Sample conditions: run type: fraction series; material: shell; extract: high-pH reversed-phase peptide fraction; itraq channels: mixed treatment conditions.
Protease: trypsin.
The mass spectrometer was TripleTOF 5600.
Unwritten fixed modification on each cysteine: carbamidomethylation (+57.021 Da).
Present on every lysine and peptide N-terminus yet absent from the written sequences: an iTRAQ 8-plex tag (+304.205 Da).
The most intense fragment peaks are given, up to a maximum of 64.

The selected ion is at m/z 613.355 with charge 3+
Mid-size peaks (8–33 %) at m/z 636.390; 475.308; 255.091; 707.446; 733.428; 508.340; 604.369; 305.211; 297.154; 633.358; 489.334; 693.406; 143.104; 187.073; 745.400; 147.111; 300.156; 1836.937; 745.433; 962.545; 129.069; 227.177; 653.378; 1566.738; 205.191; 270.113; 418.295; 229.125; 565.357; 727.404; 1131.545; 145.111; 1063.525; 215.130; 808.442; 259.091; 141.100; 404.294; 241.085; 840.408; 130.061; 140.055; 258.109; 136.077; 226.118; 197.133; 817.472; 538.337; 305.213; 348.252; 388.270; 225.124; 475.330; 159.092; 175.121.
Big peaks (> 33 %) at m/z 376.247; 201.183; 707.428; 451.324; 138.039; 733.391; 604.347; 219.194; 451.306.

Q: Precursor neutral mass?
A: M = (m/z − 1.00728) × 3 = 1837.043 Da.

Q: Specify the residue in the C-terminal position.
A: It is lysine (K).

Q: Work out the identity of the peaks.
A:
m/z 376.25: b1
m/z 451.32: y1
m/z 636.39: b3
m/z 707.45: b4
m/z 489.33: b2
m/z 745.43: y3
m/z 962.55: b7-H2O
m/z 136.08: Y immonium
m/z 305.21: cleaved tag
m/z 348.25: a1

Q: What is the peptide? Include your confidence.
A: ALFAVSSIMYK (prob. 0.98)

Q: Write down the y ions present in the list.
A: y1 and y3.